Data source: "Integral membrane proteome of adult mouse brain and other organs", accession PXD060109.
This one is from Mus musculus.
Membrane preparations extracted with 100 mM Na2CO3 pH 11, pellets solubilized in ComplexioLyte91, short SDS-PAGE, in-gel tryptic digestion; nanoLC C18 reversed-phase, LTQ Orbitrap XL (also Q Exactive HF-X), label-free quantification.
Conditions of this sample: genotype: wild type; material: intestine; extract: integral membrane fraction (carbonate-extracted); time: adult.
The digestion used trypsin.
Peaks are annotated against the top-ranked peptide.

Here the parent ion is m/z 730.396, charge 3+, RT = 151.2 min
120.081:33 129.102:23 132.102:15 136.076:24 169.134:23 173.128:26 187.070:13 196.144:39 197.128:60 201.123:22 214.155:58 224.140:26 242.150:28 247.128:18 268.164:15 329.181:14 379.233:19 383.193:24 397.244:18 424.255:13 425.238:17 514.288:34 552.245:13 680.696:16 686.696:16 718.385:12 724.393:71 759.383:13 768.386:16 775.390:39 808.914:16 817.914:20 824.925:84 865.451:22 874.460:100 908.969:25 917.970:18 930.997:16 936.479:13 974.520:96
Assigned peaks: none
First choice: unidentified
Measured neutral mass: 2188.166 Da